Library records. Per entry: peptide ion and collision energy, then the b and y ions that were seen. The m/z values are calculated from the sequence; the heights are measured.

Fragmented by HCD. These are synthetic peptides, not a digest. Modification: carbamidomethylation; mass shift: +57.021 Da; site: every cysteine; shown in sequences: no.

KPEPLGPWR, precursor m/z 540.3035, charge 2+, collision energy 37
951.505 <65> (y8)
854.452 <23> (y7)
725.409 <100> (y6)
628.357 <10> (y5)
622.356 <2> (b6)
515.273 <20> (y4)
476.256 <5> (y8^2)
458.251 <6> (y3)
363.208 <17> (y6^2)
355.198 <10> (b3)
226.155 <13> (b2)
175.119 <17> (y1)

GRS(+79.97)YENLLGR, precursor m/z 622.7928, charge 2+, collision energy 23
1070.467 <28> (b9)
1031.456 <43> (y8)
1013.445 <81> (b8)
900.361 <47> (b7)
864.457 <100> (y7)
787.277 <28> (b6)
701.394 <39> (y6)
673.234 <58> (b5)
594.282 <39> (y9^2)
572.352 <69> (y5)
458.309 <19> (y4)
381.128 <88> (b3)
345.224 <39> (y3)
232.140 <69> (y2)
214.130 <45> (b2)
175.119 <31> (y1)

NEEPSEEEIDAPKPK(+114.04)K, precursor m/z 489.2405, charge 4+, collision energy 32
1010.599 <6> (y8)
944.348 <3> (b8)
897.515 <43> (y7)
791.410 <5> (y13^2)
782.488 <26> (y6)
742.883 <7> (y12^2)
711.451 <73> (y5)
699.367 <11> (y11^2)
686.263 <11> (b6)
634.846 <52> (y10^2)
614.398 <12> (y4)
570.325 <61> (y9^2)
557.220 <10> (b5)
527.942 <7> (y13^3)
505.803 <67> (y8^2)
486.303 <100> (y3)
470.188 <10> (b4)
449.261 <75> (y7^2)
391.748 <52> (y6^2)
389.251 <7> (y2)
373.135 <72> (b3)
356.229 <37> (y5^2)
244.093 <65> (b2)
147.113 <25> (y1)

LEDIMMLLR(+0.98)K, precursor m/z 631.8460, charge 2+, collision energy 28
1020.558 <78> (y8)
905.531 <13> (y7)
792.447 <52> (y6)
661.407 <17> (y5)
530.366 <11> (y4)
358.161 <100> (b3)
243.134 <72> (b2)
147.113 <9> (y1)

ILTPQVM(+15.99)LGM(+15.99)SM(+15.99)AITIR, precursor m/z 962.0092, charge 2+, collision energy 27
1595.795 <7> (y14)
1370.684 <6> (y12)
1271.616 <11> (y11)
1124.580 <7> (y10)
1011.496 <13> (y9)
954.475 <2> (y8)
848.925 <27> (y15^2)
807.439 <4> (y7)
799.438 <2> (b7)
798.401 <100> (y14^2)
685.846 <1> (y12^2)
652.403 <2> (b6)
636.311 <1> (y11^2)
573.372 <3> (y5)
502.335 <2> (y4)
389.251 <13> (y3)
328.223 <4> (b3)
288.203 <3> (y2)
227.175 <9> (b2)
175.119 <7> (y1)

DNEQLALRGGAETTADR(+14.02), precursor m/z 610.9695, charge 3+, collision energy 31
891.417 <9> (y9)
834.395 <2> (y8)
801.416 <47> (y15^2)
784.384 <4> (b7)
777.374 <3> (y7)
736.894 <67> (y14^2)
706.337 <6> (y6)
672.865 <92> (y13^2)
671.299 <1> (b6)
616.323 <100> (y12^2)
600.262 <3> (b5)
580.805 <31> (y11^2)
577.294 <13> (y5)
524.263 <17> (y10^2)
487.178 <6> (b4)
476.246 <8> (y4)
375.199 <5> (y3)
359.120 <15> (b3)
304.162 <2> (y2)
230.077 <24> (b2)
189.135 <13> (y1)

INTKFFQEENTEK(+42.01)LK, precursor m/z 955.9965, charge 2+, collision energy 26
1481.691 <11> (b12)
1454.716 <100> (y11)
1307.648 <94> (y10)
1160.579 <41> (y9)
1032.521 <35> (y8)
1008.515 <9> (b8)
903.478 <31> (y7)
899.455 <27> (y14^2)
879.472 <14> (b7)
842.433 <85> (y13^2)
826.402 <12> (b13^2)
791.909 <27> (y12^2)
774.436 <13> (y6)
751.414 <12> (b6)
604.345 <34> (b5)
457.277 <10> (b4)
430.302 <22> (y3)
329.182 <13> (b3)
260.197 <14> (y2)
228.134 <31> (b2)
147.113 <7> (y1)

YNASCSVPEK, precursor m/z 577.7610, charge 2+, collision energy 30
991.451 <20> (y9)
877.408 <57> (y8)
806.371 <35> (y7)
782.314 <2> (b7)
719.339 <23> (y6)
559.309 <10> (y5)
472.277 <5> (y4)
436.183 <2> (b4)
403.689 <1> (y7^2)
373.208 <100> (y3)
360.173 <2> (y6^2)
349.151 <10> (b3)
278.114 <48> (b2)
276.155 <5> (y2)
147.113 <8> (y1)

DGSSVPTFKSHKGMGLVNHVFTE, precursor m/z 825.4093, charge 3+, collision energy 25
1203.583 <4> (y11)
1113.560 <4> (b21^2)
1108.070 <6> (y20^2)
1064.554 <6> (y19^2)
1040.026 <11> (b20^2)
1015.521 <100> (y9)
1015.020 <85> (y18^2)
990.491 <9> (b19^2)
966.493 <4> (y17^2)
921.962 <7> (b18^2)
915.970 <4> (y16^2)
864.941 <2> (b17^2)
845.415 <4> (y7)
842.435 <4> (y15^2)
815.406 <4> (b16^2)
746.347 <4> (y6)
730.354 <4> (b14^2)
666.342 <4> (y12^2)
636.323 <15> (b12^2)
632.304 <2> (y5)
446.188 <7> (b5)
396.177 <13> (y3)
347.120 <9> (b4)
260.088 <7> (b3)
249.108 <11> (y2)
173.056 <4> (b2)
148.060 <7> (y1)

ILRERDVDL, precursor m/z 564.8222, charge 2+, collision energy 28
746.368 <3> (y6)
617.325 <2> (y5)
512.319 <3> (b4)
508.280 <100> (y8^2)
499.275 <70> (b8^2)
451.738 <2> (y7^2)
441.761 <3> (b7^2)
392.227 <36> (b6^2)
383.277 <2> (b3)
334.714 <2> (b5^2)
247.129 <4> (y2)
227.175 <2> (b2)
132.102 <2> (y1)